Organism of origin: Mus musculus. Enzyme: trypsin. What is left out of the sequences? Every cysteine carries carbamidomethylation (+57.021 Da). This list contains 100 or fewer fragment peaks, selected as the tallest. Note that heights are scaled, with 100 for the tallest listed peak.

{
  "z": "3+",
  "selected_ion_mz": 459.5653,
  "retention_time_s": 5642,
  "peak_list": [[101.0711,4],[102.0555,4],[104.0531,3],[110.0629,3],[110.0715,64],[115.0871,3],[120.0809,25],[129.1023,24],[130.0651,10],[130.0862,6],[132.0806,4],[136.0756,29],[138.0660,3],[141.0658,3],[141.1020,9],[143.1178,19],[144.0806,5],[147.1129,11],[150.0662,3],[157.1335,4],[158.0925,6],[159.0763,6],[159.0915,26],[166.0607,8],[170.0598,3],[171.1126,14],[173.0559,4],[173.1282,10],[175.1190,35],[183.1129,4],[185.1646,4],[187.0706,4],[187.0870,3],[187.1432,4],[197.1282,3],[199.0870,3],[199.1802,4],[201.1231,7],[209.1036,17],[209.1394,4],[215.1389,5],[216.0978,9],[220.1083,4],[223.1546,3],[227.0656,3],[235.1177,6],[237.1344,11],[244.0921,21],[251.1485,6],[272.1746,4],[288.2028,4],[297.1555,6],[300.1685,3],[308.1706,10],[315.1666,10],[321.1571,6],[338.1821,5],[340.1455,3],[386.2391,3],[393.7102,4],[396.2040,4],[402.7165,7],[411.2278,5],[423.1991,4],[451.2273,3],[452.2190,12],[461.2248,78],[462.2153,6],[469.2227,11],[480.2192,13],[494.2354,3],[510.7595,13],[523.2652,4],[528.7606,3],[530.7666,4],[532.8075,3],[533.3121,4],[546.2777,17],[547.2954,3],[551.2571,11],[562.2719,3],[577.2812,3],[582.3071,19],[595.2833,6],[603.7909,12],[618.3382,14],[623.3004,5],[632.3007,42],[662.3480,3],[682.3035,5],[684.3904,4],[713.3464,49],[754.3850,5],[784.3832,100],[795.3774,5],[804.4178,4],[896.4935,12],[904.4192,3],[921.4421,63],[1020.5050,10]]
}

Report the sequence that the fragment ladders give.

The neutral mass of the precursor (m/z 459.5653, 3+) is 1375.674 Da.

From a start of water plus a proton (19.018), the y ions read from the C-terminal end:
y1 175.1190: +156.1012 = R
y2 338.1821: +163.0631 = Y
y3 469.2227: +131.0406 = M
y4 582.3071: +113.0844 = L/I
y5 713.3464: +131.0393 = M
y6 784.3832: +71.0368 = A
y7 921.4421: +137.0589 = H
y8 1020.5050: +99.0629 = V
Gap between the last y ion and the whole peptide (MH+): 356.18 = an unassigned stretch

The b ions, taken from the N-terminus, build up from a proton (1.007):
b2 171.1126: +170.1053 = a gap (could be A + V, or G + L/I, in either order)
b(n) 795.3774: +624.2648 = an unassigned stretch

b 171.1126 plus y 1020.5050 differs from the neutral mass plus two protons by 186.07 = a gap (could be W, or A + D, or E + G, in either order)

These singly charged ions give only part of the sequence: [gap 170.1053][gap 186.07]VHAMLMYR. Each L may be isoleucine.

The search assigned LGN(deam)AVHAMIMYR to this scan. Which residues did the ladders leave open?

The gap of 170.1053 is LG, calculated 170.106.
The gap of 186.07 is N(deam)A, calculated 186.064.
Peptide mass: 1375.674 Da (calculated).

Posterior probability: 0.99
What each peak is:
Imm-M: 104.0531
Imm-H: 110.0715
Imm-Y: 136.0756
a2: 143.1178
y1-NH3: 158.0925
internal N(deam)A-CO: 159.0763
b2: 171.1126
internal GN(deam): 173.0559
y1: 175.1190
internal N(deam)A: 187.0706
internal HA: 209.1036
internal VH-CO: 209.1394
y3²⁺: 235.1177
internal VH: 237.1344
internal GN(deam)A: 244.0921
b6²⁺: 297.1555
internal AVH: 308.1706
y2-NH3: 321.1571
y2: 338.1821
internal HAM: 340.1455
internal N(deam)AVH: 423.1991
y7²⁺: 461.2248
y3: 469.2227
y8²⁺: 510.7595
y9²⁺: 546.2777
y4: 582.3071
y10-NH3²⁺: 595.2833
y10²⁺: 603.7909
y11²⁺: 632.3007
y5: 713.3464
y6: 784.3832
b8: 795.3774
y7-NH3: 904.4192
y7: 921.4421
y8: 1020.5050